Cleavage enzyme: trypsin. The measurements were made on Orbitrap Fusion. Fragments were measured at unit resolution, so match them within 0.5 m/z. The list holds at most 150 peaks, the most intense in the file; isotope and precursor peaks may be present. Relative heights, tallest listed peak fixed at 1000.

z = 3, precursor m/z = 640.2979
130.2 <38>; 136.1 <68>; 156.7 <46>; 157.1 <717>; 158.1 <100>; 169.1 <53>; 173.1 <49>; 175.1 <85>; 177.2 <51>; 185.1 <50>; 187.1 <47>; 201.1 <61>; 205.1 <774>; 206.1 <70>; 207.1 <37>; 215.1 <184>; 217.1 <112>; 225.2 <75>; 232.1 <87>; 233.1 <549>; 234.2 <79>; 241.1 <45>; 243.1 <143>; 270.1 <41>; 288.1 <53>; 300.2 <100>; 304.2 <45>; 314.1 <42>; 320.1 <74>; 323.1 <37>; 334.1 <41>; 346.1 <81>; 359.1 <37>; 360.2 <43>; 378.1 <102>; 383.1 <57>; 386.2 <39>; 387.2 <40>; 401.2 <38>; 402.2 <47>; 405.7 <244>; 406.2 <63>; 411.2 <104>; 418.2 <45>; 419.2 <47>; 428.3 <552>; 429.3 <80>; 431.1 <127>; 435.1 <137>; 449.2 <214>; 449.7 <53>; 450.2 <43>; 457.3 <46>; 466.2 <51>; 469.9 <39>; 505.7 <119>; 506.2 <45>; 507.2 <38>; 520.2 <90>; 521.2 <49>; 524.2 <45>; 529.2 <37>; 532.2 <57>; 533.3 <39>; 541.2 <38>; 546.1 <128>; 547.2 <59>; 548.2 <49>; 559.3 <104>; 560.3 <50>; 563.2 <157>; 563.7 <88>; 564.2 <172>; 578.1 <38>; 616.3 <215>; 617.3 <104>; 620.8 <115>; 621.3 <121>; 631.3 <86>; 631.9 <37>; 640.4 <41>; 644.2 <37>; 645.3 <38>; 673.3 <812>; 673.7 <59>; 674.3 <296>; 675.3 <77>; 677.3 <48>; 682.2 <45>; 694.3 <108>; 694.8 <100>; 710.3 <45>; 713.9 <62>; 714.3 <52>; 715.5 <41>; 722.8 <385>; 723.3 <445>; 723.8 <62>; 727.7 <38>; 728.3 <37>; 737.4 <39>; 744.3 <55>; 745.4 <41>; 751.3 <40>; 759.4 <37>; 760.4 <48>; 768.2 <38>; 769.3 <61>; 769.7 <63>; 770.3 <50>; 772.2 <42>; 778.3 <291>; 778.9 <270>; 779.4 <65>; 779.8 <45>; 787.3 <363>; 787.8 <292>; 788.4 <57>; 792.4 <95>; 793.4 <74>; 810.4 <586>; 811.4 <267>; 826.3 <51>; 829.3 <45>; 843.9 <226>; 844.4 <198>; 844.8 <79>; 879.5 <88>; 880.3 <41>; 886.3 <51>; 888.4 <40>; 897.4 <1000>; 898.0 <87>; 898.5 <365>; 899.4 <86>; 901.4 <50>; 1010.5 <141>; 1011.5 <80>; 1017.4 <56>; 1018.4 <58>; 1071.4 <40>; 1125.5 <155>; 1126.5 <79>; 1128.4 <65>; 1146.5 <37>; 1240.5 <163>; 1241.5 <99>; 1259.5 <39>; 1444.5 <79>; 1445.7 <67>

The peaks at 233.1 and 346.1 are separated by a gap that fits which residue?
Measured gap 113.0 versus residue mass 113.1: a match to leucine or isoleucine (L/I).

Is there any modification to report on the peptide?
Negative.

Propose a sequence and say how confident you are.
* TMIEGFDDISHGGMPVGR (confident)

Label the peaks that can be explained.
y1-H2O 157.1
y1 175.1
a2 205.1
b2-H2O or y2-NH3 215.1
y2 232.1
b2 233.1
b3 346.1
y8 2+ 405.7
y4-NH3 411.2
y4 428.3
y4 isotope 429.3
y9 2+ 449.2
y10 2+ 505.7
b5 532.2
y5 559.3
y5 isotope 560.3
y11 2+ or y16 3+ 563.2
y6 616.3
y6 isotope 617.3
y12 2+ 621.3
y7 673.3
y13 2+ 694.3
y14 2+ 723.3
y15-H2O 2+ 778.3
y15 2+ 787.3
y8-H2O 792.4
y8 810.4
y8 isotope 811.4
y16 2+ 843.9
y9 897.4
y10 1010.5
y10 isotope 1011.5
y11 1125.5
y11 isotope 1126.5
y12 1240.5
y12 isotope 1241.5

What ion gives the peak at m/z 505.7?
The identity of the m/z 505.7 peak is y10 2+: the last 10 residues (ISHGGMPVGR), charge 2+.

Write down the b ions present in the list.
b2, b3 and b5.